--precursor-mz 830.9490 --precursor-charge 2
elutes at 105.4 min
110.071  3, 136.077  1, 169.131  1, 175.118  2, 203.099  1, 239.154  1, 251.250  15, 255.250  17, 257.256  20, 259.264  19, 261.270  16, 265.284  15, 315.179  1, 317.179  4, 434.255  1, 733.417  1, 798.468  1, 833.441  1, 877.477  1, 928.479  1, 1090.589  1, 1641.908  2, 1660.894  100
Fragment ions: 175.118 -> y1 +R; 928.479 -> y8; 434.255 -> b1 +(tmtpro)-E; 733.417 -> b3 +WL; 1090.589 -> b6 +TQQ; 1660.894 -> prec
Putative peptide: (tmtpro)-EWLTQQPELGR
Conf.: probable, 90%
Runners-up: none
Elemental formula: C68[13C]7H118N18[15N]2O22; Calculated monoisotopic mass: 1659.8905 Da; Intensity explained: 47%; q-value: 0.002

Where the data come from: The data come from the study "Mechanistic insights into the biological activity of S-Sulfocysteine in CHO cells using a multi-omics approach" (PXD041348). Sample origin: Cricetulus griseus. The study examines how S-sulfocysteine, a cysteine derivative used in feeds, is taken up and metabolized by antibody-producing CHO-K1 GS cells during a fed-batch process. Cells fed cysteine or S-sulfocysteine were sampled over culture days for metabolomics and TMT-based proteomics. These runs are high-pH fractions of one TMT-multiplexed day-10 proteome sample. Recorded for this sample: run type: fraction series; strain: CHO-K1 GS; material: cells; extract: tryptic peptides, high pH reversed-phase fraction; fraction: fraction 3. The protease used was trypsin. Tandem mass spectra were obtained on timsTOF Pro.